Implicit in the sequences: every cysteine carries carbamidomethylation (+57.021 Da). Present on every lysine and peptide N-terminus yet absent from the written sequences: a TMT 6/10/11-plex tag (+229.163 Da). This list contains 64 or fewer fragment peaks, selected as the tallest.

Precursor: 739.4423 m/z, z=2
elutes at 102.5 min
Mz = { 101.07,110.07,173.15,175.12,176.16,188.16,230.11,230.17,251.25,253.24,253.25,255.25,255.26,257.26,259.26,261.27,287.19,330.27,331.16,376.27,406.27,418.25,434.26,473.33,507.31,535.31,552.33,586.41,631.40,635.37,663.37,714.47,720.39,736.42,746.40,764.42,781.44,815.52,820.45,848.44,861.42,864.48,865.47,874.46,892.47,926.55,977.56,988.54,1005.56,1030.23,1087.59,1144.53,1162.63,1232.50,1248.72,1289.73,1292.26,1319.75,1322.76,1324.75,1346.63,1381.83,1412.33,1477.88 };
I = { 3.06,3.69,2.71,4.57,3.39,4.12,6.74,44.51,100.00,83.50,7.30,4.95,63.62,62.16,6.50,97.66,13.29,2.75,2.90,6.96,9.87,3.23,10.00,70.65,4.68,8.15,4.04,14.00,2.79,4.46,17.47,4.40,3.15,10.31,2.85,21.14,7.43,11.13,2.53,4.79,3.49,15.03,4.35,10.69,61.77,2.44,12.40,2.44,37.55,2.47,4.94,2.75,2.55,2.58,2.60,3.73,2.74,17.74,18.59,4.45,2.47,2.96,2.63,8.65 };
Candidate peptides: {"GFTQTQLPK": "99%"}
Mods: only the fixed ones; Precursor mass error: -0.4 ppm; Share of listed intensity explained: 42%; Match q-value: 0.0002; Taxon: Mytilus galloprovincialis; Precursor neutral mass: 1476.870 Da; Order not shown by the fragments: none
Fragment annotation:
y2	473.33
b6	892.47
tag ion	230.17
b7	1005.56
b5	764.42
b4	663.37
a6	864.48
y3	586.41
b1	287.19
a7	977.56
y5	815.52
b6-H2O	874.46
a5	736.42
b2	434.26
a2	406.27
precursor	1477.88
b3	535.31
y1	376.27
a3	507.31
a4	635.37
y4	714.47
imm. Q	101.07
internal TQT	331.16
b5-H2O	746.40
y6-NH3	926.55

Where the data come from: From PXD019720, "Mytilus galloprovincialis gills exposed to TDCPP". The sample comes from Mytilus galloprovincialis. Recorded for this sample: run type: fraction series; material: gills; mixed conditions: control, solvent control (acetone) and TDCPP 10 µg/L at 7 and 28 days; extract: high pH reversed-phase peptide fraction; fraction: fraction 7. Proteins were subjected to digestion with trypsin. These spectra were measured on LTQ Orbitrap Elite.